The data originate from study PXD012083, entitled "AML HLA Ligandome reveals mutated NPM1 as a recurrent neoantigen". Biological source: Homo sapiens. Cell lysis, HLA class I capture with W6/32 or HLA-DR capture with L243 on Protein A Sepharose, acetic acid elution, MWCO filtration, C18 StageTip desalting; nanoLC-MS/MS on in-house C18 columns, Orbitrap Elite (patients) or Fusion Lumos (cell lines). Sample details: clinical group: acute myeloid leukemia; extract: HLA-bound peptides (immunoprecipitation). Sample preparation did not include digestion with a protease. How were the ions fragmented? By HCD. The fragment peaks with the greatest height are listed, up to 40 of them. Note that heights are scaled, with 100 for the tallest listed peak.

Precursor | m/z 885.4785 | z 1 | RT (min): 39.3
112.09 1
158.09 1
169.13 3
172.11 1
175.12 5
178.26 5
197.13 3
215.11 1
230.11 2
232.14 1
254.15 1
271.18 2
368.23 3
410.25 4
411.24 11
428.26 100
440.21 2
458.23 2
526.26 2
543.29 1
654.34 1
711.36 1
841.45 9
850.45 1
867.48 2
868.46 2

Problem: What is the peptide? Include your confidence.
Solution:
- TAGLDPVGR: 99%

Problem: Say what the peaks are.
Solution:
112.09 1 Imm-R-NH3
158.09 1 ?
169.13 3 internal PV-CO
172.11 1 ?
175.12 5 y1
178.26 5 ?
197.13 3 internal PV
215.11 1 ?
230.11 2 b3
232.14 1 y2
254.15 1 internal PVG
271.18 2 ?
368.23 3 ?
410.25 4 y4-H2O
411.24 11 y4-NH3
428.26 100 y4
440.21 2 b5-H2O
458.23 2 b5
526.26 2 y5-NH3
543.29 1 y5
654.34 1 b7
711.36 1 b8
841.45 9 ?
850.45 1 ?
867.48 2 precursor-H2O
868.46 2 precursor-NH3

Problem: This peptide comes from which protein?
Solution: Guanine nucleotide-binding protein G(I)/G(S)/G(T) subunit beta-2 (GNB2, P62879), residues 34 to 42.